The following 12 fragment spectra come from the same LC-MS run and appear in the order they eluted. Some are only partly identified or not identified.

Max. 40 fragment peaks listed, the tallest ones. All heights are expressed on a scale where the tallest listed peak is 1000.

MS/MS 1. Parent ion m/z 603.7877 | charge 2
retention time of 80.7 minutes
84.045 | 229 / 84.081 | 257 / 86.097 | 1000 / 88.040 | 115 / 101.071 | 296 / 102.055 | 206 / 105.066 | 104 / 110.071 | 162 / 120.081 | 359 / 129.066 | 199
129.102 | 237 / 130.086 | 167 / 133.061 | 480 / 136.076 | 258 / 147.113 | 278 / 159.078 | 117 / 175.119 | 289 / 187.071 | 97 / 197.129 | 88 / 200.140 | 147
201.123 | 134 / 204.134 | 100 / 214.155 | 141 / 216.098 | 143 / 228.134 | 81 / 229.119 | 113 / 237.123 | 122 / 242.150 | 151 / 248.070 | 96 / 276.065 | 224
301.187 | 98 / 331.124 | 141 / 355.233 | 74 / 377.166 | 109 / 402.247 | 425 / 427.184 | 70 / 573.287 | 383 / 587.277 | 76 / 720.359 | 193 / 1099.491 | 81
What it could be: {"AGEDLFPVDDK as its M+1 isotope": 0.99}
Modifications: none
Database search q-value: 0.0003
Labelled peaks:
84.045 | 229 Imm-E-H2O / 84.081 | 257 Imm-K-NH3 / 86.097 | 1000 Imm-L/I / 88.040 | 115 Imm-D / 101.071 | 296 a2 / 102.055 | 206 Imm-E / 105.066 | 104 unassigned / 110.071 | 162 unassigned / 120.081 | 359 Imm-F / 129.066 | 199 b2
129.102 | 237 y1-H2O / 130.086 | 167 y1-NH3 / 133.061 | 480 unassigned / 136.076 | 258 unassigned / 147.113 | 278 y1 / 159.078 | 117 unassigned / 175.119 | 289 unassigned / 187.071 | 97 unassigned / 197.129 | 88 unassigned / 200.140 | 147 unassigned
201.123 | 134 unassigned / 204.134 | 100 unassigned / 214.155 | 141 unassigned / 216.098 | 143 unassigned / 228.134 | 81 unassigned / 229.119 | 113 unassigned / 237.123 | 122 unassigned / 242.150 | 151 unassigned / 248.070 | 96 unassigned / 276.065 | 224 unassigned
301.187 | 98 unassigned / 331.124 | 141 unassigned / 355.233 | 74 unassigned / 377.166 | 109 y3 / 402.247 | 425 unassigned / 427.184 | 70 internal PVDD / 573.287 | 383 y5 / 587.277 | 76 unassigned / 720.359 | 193 y6 / 1099.491 | 81 unassigned

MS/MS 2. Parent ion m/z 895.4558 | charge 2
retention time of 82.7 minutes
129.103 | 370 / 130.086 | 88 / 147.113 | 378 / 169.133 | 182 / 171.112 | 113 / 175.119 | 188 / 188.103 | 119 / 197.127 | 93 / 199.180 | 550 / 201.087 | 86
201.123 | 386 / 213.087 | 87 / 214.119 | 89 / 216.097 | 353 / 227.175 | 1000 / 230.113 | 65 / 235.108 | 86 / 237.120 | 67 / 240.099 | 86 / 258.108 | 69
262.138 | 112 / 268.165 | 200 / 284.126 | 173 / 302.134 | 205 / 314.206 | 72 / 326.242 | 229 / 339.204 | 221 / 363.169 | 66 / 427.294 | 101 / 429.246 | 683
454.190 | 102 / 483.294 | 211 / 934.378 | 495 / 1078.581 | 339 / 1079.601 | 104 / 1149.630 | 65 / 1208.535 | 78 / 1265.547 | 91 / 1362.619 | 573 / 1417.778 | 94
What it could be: {"ILVTPGPSDYTTDPANK as its M+1 isotope": 0.90}
Modifications: none
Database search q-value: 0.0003
Labelled peaks:
129.103 | 370 y1-H2O / 130.086 | 88 y1-NH3 / 147.113 | 378 y1 / 169.133 | 182 unassigned / 171.112 | 113 unassigned / 175.119 | 188 unassigned / 188.103 | 119 unassigned / 197.127 | 93 unassigned / 199.180 | 550 a2 / 201.087 | 86 unassigned
201.123 | 386 internal VT / 213.087 | 87 internal DP / 214.119 | 89 unassigned / 216.097 | 353 unassigned / 227.175 | 1000 b2 / 230.113 | 65 unassigned / 235.108 | 86 unassigned / 237.120 | 67 unassigned / 240.099 | 86 unassigned / 258.108 | 69 unassigned
262.138 | 112 unassigned / 268.165 | 200 unassigned / 284.126 | 173 internal DPA / 302.134 | 205 unassigned / 314.206 | 72 internal LVT / 326.242 | 229 b3 / 339.204 | 221 unassigned / 363.169 | 66 unassigned / 427.294 | 101 b4 / 429.246 | 683 y4
454.190 | 102 internal PGPSD / 483.294 | 211 unassigned / 934.378 | 495 unassigned / 1078.581 | 339 unassigned / 1079.601 | 104 unassigned / 1149.630 | 65 unassigned / 1208.535 | 78 y11 / 1265.547 | 91 y12 / 1362.619 | 573 y13 / 1417.778 | 94 unassigned

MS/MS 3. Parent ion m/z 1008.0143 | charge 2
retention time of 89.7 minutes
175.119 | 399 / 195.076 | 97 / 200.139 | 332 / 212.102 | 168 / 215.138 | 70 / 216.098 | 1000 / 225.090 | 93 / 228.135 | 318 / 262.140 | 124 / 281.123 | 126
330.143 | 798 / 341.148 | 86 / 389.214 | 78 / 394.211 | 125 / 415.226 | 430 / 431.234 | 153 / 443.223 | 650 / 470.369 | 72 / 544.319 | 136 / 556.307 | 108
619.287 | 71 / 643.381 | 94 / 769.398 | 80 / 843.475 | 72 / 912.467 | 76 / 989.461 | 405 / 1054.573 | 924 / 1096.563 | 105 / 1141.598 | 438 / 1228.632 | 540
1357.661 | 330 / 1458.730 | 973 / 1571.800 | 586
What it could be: {"SQNIITESSPNAEVIQQR as its M+1 isotope": 0.99}
Modifications: none
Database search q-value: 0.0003
Labelled peaks:
175.119 | 399 y1 / 195.076 | 97 unassigned / 200.139 | 332 internal NI-CO / 212.102 | 168 internal PN / 215.138 | 70 internal IT / 216.098 | 1000 b2 / 225.090 | 93 unassigned / 228.135 | 318 internal NI / 262.140 | 124 unassigned / 281.123 | 126 unassigned
330.143 | 798 b3 / 341.148 | 86 unassigned / 389.214 | 78 unassigned / 394.211 | 125 unassigned / 415.226 | 430 a4 / 431.234 | 153 y3 / 443.223 | 650 b4 / 470.369 | 72 unassigned / 544.319 | 136 y4 / 556.307 | 108 b5
619.287 | 71 unassigned / 643.381 | 94 y5 / 769.398 | 80 unassigned / 843.475 | 72 y7 / 912.467 | 76 unassigned / 989.461 | 405 unassigned / 1054.573 | 924 y9 / 1096.563 | 105 unassigned / 1141.598 | 438 y10 / 1228.632 | 540 y11
1357.661 | 330 y12 / 1458.730 | 973 y13 / 1571.800 | 586 y14

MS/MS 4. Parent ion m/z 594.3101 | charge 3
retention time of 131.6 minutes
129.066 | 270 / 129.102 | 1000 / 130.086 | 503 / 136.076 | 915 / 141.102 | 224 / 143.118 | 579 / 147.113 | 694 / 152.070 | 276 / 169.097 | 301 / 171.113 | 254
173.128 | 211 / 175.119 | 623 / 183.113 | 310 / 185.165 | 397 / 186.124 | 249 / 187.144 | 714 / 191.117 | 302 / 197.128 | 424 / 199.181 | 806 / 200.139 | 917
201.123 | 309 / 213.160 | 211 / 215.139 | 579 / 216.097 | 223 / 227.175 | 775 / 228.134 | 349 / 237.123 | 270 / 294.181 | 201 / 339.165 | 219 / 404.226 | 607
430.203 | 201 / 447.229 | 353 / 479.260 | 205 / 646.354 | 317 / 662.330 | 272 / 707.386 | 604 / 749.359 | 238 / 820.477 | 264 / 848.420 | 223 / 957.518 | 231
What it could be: {"NLEDHTIHLLFSANR as its M+1 isotope": 0.90}
Modifications: none
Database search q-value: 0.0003
Labelled peaks:
129.066 | 270 unassigned / 129.102 | 1000 unassigned / 130.086 | 503 unassigned / 136.076 | 915 unassigned / 141.102 | 224 unassigned / 143.118 | 579 unassigned / 147.113 | 694 unassigned / 152.070 | 276 unassigned / 169.097 | 301 unassigned / 171.113 | 254 unassigned
173.128 | 211 unassigned / 175.119 | 623 y1 / 183.113 | 310 unassigned / 185.165 | 397 unassigned / 186.124 | 249 unassigned / 187.144 | 714 unassigned / 191.117 | 302 unassigned / 197.128 | 424 unassigned / 199.181 | 806 unassigned / 200.139 | 917 a2
201.123 | 309 unassigned / 213.160 | 211 unassigned / 215.139 | 579 unassigned / 216.097 | 223 unassigned / 227.175 | 775 unassigned / 228.134 | 349 b2 / 237.123 | 270 unassigned / 294.181 | 201 unassigned / 339.165 | 219 b3-H2O / 404.226 | 607 unassigned
430.203 | 201 y4-NH3 / 447.229 | 353 y4 / 479.260 | 205 y8²⁺ / 646.354 | 317 y11-NH3²⁺ / 662.330 | 272 unassigned / 707.386 | 604 y6 / 749.359 | 238 unassigned / 820.477 | 264 y7 / 848.420 | 223 unassigned / 957.518 | 231 y8

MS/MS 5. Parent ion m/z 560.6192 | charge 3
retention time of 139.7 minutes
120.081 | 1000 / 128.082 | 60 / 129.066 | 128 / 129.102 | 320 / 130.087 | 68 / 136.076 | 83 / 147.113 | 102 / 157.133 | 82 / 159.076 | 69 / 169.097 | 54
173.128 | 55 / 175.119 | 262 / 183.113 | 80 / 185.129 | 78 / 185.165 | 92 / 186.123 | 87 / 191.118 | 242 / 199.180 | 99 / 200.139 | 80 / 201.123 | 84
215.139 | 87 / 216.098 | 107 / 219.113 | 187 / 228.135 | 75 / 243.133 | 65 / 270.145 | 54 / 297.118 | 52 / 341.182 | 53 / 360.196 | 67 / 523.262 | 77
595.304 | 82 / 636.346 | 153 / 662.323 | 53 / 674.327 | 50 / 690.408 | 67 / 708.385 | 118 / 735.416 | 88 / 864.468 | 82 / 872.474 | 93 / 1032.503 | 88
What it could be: {"FALESVC(+57.02)HVLYGQR as its M+1 isotope": 0.99}
Modifications: carbamidomethylation on C7
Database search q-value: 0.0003
Labelled peaks:
120.081 | 1000 Imm-F / 128.082 | 60 unassigned / 129.066 | 128 unassigned / 129.102 | 320 unassigned / 130.087 | 68 unassigned / 136.076 | 83 Imm-Y / 147.113 | 102 unassigned / 157.133 | 82 internal AL-CO / 159.076 | 69 unassigned / 169.097 | 54 unassigned
173.128 | 55 unassigned / 175.119 | 262 y1 / 183.113 | 80 unassigned / 185.129 | 78 internal AL / 185.165 | 92 unassigned / 186.123 | 87 unassigned / 191.118 | 242 a2 / 199.180 | 99 unassigned / 200.139 | 80 unassigned / 201.123 | 84 unassigned
215.139 | 87 internal LE-CO / 216.098 | 107 unassigned / 219.113 | 187 b2 / 228.135 | 75 unassigned / 243.133 | 65 internal LE / 270.145 | 54 unassigned / 297.118 | 52 unassigned / 341.182 | 53 unassigned / 360.196 | 67 y3 / 523.262 | 77 y4
595.304 | 82 unassigned / 636.346 | 153 y5 / 662.323 | 53 unassigned / 674.327 | 50 y11²⁺ / 690.408 | 67 unassigned / 708.385 | 118 unassigned / 735.416 | 88 y6 / 864.468 | 82 unassigned / 872.474 | 93 y7 / 1032.503 | 88 y8

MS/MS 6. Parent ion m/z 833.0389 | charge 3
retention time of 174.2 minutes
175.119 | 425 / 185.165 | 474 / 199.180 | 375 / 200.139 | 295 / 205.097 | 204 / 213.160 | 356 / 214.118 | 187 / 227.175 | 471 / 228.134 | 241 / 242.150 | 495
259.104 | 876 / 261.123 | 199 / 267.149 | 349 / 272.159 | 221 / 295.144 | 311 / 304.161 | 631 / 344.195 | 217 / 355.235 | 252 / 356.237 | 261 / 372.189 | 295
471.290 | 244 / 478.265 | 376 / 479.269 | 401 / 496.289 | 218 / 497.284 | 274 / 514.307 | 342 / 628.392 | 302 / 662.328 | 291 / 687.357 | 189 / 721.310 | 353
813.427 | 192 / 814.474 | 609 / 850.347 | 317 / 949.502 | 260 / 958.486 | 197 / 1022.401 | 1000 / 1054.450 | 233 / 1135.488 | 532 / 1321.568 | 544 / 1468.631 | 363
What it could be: {"SGNLQYDLHFWLGDESSQDER as its M+1 isotope": 0.95}
Modifications: none
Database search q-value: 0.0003
Labelled peaks:
175.119 | 425 y1 / 185.165 | 474 unassigned / 199.180 | 375 unassigned / 200.139 | 295 unassigned / 205.097 | 204 unassigned / 213.160 | 356 unassigned / 214.118 | 187 unassigned / 227.175 | 471 unassigned / 228.134 | 241 unassigned / 242.150 | 495 unassigned
259.104 | 876 b3 / 261.123 | 199 unassigned / 267.149 | 349 unassigned / 272.159 | 221 unassigned / 295.144 | 311 unassigned / 304.161 | 631 y2 / 344.195 | 217 a4 / 355.235 | 252 unassigned / 356.237 | 261 unassigned / 372.189 | 295 b4
471.290 | 244 unassigned / 478.265 | 376 unassigned / 479.269 | 401 unassigned / 496.289 | 218 unassigned / 497.284 | 274 unassigned / 514.307 | 342 unassigned / 628.392 | 302 unassigned / 662.328 | 291 unassigned / 687.357 | 189 unassigned / 721.310 | 353 y6
813.427 | 192 unassigned / 814.474 | 609 unassigned / 850.347 | 317 y7 / 949.502 | 260 unassigned / 958.486 | 197 unassigned / 1022.401 | 1000 y9 / 1054.450 | 233 y17-NH3²⁺ / 1135.488 | 532 y10 / 1321.568 | 544 y11 / 1468.631 | 363 y12

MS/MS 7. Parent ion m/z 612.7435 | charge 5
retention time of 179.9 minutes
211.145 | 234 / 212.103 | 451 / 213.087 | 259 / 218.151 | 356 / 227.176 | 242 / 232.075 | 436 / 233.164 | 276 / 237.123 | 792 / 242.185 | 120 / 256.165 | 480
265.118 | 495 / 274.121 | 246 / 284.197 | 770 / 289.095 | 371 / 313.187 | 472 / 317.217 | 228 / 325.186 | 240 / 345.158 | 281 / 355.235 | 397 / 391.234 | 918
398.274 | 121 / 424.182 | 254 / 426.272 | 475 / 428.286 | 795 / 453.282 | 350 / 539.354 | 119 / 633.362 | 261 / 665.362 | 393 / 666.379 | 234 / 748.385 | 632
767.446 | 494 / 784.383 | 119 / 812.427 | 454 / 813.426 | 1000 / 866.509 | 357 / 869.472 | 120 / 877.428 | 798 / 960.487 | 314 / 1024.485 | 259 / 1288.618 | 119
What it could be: {"GLIAAIC(+57.02)AGPTALLAHGIGYGSKVTTHPLAK as its M+1 isotope": 0.90}
Modifications: carbamidomethylation on C7
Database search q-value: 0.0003
Labelled peaks:
211.145 | 234 unassigned / 212.103 | 451 unassigned / 213.087 | 259 unassigned / 218.151 | 356 y2 / 227.176 | 242 unassigned / 232.075 | 436 unassigned / 233.164 | 276 unassigned / 237.123 | 792 unassigned / 242.185 | 120 unassigned / 256.165 | 480 internal IAA
265.118 | 495 unassigned / 274.121 | 246 unassigned / 284.197 | 770 b3 / 289.095 | 371 internal C(+57.02)AG / 313.187 | 472 unassigned / 317.217 | 228 unassigned / 325.186 | 240 y6-NH3²⁺ / 345.158 | 281 internal AIC(+57.02) / 355.235 | 397 b4 / 391.234 | 918 unassigned
398.274 | 121 a5 / 424.182 | 254 unassigned / 426.272 | 475 b5 / 428.286 | 795 y4 / 453.282 | 350 unassigned / 539.354 | 119 b6 / 633.362 | 261 unassigned / 665.362 | 393 unassigned / 666.379 | 234 unassigned / 748.385 | 632 unassigned
767.446 | 494 y7 / 784.383 | 119 unassigned / 812.427 | 454 unassigned / 813.426 | 1000 unassigned / 866.509 | 357 y8 / 869.472 | 120 unassigned / 877.428 | 798 unassigned / 960.487 | 314 unassigned / 1024.485 | 259 unassigned / 1288.618 | 119 unassigned

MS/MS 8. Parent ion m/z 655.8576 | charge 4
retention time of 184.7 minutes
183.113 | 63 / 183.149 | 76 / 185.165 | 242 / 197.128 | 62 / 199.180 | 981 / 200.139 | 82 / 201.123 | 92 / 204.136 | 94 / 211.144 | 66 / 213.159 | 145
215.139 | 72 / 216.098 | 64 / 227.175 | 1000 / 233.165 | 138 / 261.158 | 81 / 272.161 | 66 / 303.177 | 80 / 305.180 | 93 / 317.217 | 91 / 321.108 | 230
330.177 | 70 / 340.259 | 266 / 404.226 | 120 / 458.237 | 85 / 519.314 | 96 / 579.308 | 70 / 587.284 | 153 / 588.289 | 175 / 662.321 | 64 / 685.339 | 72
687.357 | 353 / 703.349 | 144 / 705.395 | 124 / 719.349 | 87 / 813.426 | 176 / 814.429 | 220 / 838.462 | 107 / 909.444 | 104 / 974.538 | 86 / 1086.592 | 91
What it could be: {"TGILSLNHHLPEVVSLGM(+15.99)WTISAK as its M+1 isotope": 0.85}
Modifications: oxidation on M18
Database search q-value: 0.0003
Labelled peaks:
183.113 | 63 unassigned / 183.149 | 76 unassigned / 185.165 | 242 unassigned / 197.128 | 62 unassigned / 199.180 | 981 unassigned / 200.139 | 82 y2-H2O / 201.123 | 92 y2-NH3 / 204.136 | 94 unassigned / 211.144 | 66 unassigned / 213.159 | 145 unassigned
215.139 | 72 unassigned / 216.098 | 64 unassigned / 227.175 | 1000 unassigned / 233.165 | 138 unassigned / 261.158 | 81 unassigned / 272.161 | 66 b3 / 303.177 | 80 unassigned / 305.180 | 93 y3 / 317.217 | 91 unassigned / 321.108 | 230 unassigned
330.177 | 70 unassigned / 340.259 | 266 unassigned / 404.226 | 120 unassigned / 458.237 | 85 unassigned / 519.314 | 96 y5 / 579.308 | 70 unassigned / 587.284 | 153 unassigned / 588.289 | 175 unassigned / 662.321 | 64 unassigned / 685.339 | 72 unassigned
687.357 | 353 unassigned / 703.349 | 144 unassigned / 705.395 | 124 y6 / 719.349 | 87 unassigned / 813.426 | 176 unassigned / 814.429 | 220 unassigned / 838.462 | 107 unassigned / 909.444 | 104 y8 / 974.538 | 86 unassigned / 1086.592 | 91 b10

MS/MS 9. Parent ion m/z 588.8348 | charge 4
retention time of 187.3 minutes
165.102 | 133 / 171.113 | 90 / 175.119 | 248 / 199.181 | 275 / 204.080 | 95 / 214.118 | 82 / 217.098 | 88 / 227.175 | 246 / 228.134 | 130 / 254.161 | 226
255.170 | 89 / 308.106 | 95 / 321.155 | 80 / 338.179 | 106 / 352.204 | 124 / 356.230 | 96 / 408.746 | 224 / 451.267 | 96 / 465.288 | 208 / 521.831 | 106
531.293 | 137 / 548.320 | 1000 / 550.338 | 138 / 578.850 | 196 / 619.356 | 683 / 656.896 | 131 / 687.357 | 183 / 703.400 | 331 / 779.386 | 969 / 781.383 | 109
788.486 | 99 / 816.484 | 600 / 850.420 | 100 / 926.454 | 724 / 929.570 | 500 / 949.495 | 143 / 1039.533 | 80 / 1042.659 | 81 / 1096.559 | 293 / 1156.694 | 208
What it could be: {"HLSRQVEAMEKLINLTDILK as its M+1 isotope": 0.60}
Labelled peaks:
165.102 | 133 unassigned / 171.113 | 90 unassigned / 175.119 | 248 unassigned / 199.181 | 275 unassigned / 204.080 | 95 unassigned / 214.118 | 82 unassigned / 217.098 | 88 unassigned / 227.175 | 246 unassigned / 228.134 | 130 unassigned / 254.161 | 226 unassigned
255.170 | 89 unassigned / 308.106 | 95 unassigned / 321.155 | 80 unassigned / 338.179 | 106 unassigned / 352.204 | 124 b6-H2O²⁺ / 356.230 | 96 unassigned / 408.746 | 224 y7²⁺ / 451.267 | 96 unassigned / 465.288 | 208 y8²⁺ / 521.831 | 106 y9²⁺
531.293 | 137 unassigned / 548.320 | 1000 unassigned / 550.338 | 138 unassigned / 578.850 | 196 unassigned / 619.356 | 683 unassigned / 656.896 | 131 unassigned / 687.357 | 183 unassigned / 703.400 | 331 b6-H2O / 779.386 | 969 unassigned / 781.383 | 109 unassigned
788.486 | 99 unassigned / 816.484 | 600 y7 / 850.420 | 100 unassigned / 926.454 | 724 unassigned / 929.570 | 500 y8 / 949.495 | 143 unassigned / 1039.533 | 80 unassigned / 1042.659 | 81 y9 / 1096.559 | 293 unassigned / 1156.694 | 208 unassigned

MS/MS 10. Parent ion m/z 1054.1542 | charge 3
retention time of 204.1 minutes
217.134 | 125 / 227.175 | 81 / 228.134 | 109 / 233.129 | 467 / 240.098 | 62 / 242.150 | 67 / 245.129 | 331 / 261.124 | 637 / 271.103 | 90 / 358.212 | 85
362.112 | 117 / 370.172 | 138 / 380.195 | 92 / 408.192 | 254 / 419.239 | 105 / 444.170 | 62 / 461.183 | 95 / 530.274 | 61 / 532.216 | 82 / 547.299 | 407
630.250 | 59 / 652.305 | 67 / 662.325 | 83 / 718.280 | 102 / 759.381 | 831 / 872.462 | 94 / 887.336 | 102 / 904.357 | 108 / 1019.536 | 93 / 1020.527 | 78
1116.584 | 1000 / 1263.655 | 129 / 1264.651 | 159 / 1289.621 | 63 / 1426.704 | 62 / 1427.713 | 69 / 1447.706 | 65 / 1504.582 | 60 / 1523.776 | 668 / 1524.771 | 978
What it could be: {"NSC(+57.02)VAGEWGEEQSSIPYFPFIPDQPFR as its M+3 isotope": 0.98}
Modifications: carbamidomethylation on C3
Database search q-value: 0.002
Labelled peaks:
217.134 | 125 internal FP-CO / 227.175 | 81 unassigned / 228.134 | 109 internal VAG / 233.129 | 467 internal PY-CO / 240.098 | 62 unassigned / 242.150 | 67 unassigned / 245.129 | 331 internal FP / 261.124 | 637 internal PY / 271.103 | 90 unassigned / 358.212 | 85 internal PFI
362.112 | 117 b3 / 370.172 | 138 unassigned / 380.195 | 92 y6²⁺ / 408.192 | 254 internal PYF / 419.239 | 105 y3 / 444.170 | 62 internal GEEQ / 461.183 | 95 b4 / 530.274 | 61 y4-NH3 / 532.216 | 82 b5 / 547.299 | 407 y4
630.250 | 59 unassigned / 652.305 | 67 unassigned / 662.325 | 83 y5 / 718.280 | 102 b7 / 759.381 | 831 y6 / 872.462 | 94 y7 / 887.336 | 102 b8-NH3 / 904.357 | 108 b8 / 1019.536 | 93 y8 / 1020.527 | 78 unassigned
1116.584 | 1000 y9 / 1263.655 | 129 y10 / 1264.651 | 159 y10+i / 1289.621 | 63 unassigned / 1426.704 | 62 y11 / 1427.713 | 69 y11+i / 1447.706 | 65 unassigned / 1504.582 | 60 b14-NH3 / 1523.776 | 668 y12 / 1524.771 | 978 y12+i

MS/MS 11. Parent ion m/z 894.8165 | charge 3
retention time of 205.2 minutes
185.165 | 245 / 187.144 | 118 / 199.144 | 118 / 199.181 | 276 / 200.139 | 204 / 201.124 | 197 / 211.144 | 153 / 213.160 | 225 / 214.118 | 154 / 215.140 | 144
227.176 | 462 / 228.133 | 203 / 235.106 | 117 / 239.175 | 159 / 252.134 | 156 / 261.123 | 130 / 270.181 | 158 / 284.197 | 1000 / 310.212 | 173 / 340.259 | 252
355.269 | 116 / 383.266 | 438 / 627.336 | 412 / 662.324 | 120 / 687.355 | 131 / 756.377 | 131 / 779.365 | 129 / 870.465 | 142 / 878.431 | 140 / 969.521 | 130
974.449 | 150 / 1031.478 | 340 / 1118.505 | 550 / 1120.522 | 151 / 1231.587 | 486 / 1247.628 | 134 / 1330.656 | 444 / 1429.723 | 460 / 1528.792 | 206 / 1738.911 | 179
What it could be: {"GLIVVTGSESPIVVVLSGSMEPAFHR as its M+1 isotope": 0.90}
Modifications: none
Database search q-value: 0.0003
Labelled peaks:
185.165 | 245 internal IV-CO / 187.144 | 118 unassigned / 199.144 | 118 internal VV / 199.181 | 276 internal LI-CO / 200.139 | 204 unassigned / 201.124 | 197 internal VT / 211.144 | 153 internal PI / 213.160 | 225 internal IV / 214.118 | 154 unassigned / 215.140 | 144 unassigned
227.176 | 462 internal LI / 228.133 | 203 unassigned / 235.106 | 117 unassigned / 239.175 | 159 unassigned / 252.134 | 156 unassigned / 261.123 | 130 unassigned / 270.181 | 158 unassigned / 284.197 | 1000 b3 / 310.212 | 173 internal PIV / 340.259 | 252 unassigned
355.269 | 116 a4 / 383.266 | 438 b4 / 627.336 | 412 y5 / 662.324 | 120 unassigned / 687.355 | 131 unassigned / 756.377 | 131 y6 / 779.365 | 129 unassigned / 870.465 | 142 unassigned / 878.431 | 140 unassigned / 969.521 | 130 unassigned
974.449 | 150 y8 / 1031.478 | 340 y9 / 1118.505 | 550 y10 / 1120.522 | 151 unassigned / 1231.587 | 486 y11 / 1247.628 | 134 unassigned / 1330.656 | 444 y12 / 1429.723 | 460 y13 / 1528.792 | 206 y14 / 1738.911 | 179 unassigned

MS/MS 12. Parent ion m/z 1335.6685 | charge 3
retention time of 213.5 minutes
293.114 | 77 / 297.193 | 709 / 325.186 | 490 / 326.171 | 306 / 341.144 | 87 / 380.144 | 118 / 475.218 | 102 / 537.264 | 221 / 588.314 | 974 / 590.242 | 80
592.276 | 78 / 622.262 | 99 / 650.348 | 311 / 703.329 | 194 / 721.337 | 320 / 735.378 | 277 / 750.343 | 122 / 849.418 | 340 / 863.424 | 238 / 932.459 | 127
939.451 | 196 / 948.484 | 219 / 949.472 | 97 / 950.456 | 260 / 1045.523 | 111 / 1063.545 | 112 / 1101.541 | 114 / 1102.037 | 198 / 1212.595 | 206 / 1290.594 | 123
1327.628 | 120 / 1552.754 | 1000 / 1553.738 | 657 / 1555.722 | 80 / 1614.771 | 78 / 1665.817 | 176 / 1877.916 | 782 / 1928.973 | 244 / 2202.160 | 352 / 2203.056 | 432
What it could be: {"ELSYEVPTFYTGTLSIPGGIPDLPQDTYVNFPGWTK as its M+2 isotope": 0.90}
Modifications: none
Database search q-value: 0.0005
Labelled peaks:
293.114 | 77 internal YE / 297.193 | 709 unassigned / 325.186 | 490 internal IPGG / 326.171 | 306 internal EVP / 341.144 | 87 internal PQD / 380.144 | 118 internal SYE / 475.218 | 102 b4-H2O / 537.264 | 221 internal PGGIPD / 588.314 | 974 y5 / 590.242 | 80 unassigned
592.276 | 78 unassigned / 622.262 | 99 b5 / 650.348 | 311 unassigned / 703.329 | 194 b6-H2O / 721.337 | 320 b6 / 735.378 | 277 y6 / 750.343 | 122 unassigned / 849.418 | 340 y7 / 863.424 | 238 unassigned / 932.459 | 127 unassigned
939.451 | 196 y16²⁺ / 948.484 | 219 y8 / 949.472 | 97 unassigned / 950.456 | 260 unassigned / 1045.523 | 111 unassigned / 1063.545 | 112 unassigned / 1101.541 | 114 y20²⁺ / 1102.037 | 198 y20²⁺+i / 1212.595 | 206 y10 / 1290.594 | 123 unassigned
1327.628 | 120 y11 / 1552.754 | 1000 y13 / 1553.738 | 657 unassigned / 1555.722 | 80 unassigned / 1614.771 | 78 unassigned / 1665.817 | 176 y14 / 1877.916 | 782 y16 / 1928.973 | 244 y35-NH3²⁺ / 2202.160 | 352 unassigned / 2203.056 | 432 unassigned

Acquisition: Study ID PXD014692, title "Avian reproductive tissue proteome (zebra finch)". Sample organism: Taeniopygia guttata. The study characterises the germline-restricted chromosome (GRC) of the zebra finch and tests whether GRC-linked gene paralogs are translated. Testes from seven males and ovaries from two females were analysed by gel-fractionated shotgun proteomics, searching for peptides specific to GRC-linked versus autosomal paralogs. Sample conditions: run type: fraction series; extract: RIPA buffer protein extract, SDS-PAGE in-gel tryptic digest. For digestion, trypsin was used. These are HCD spectra acquired on Q Exactive.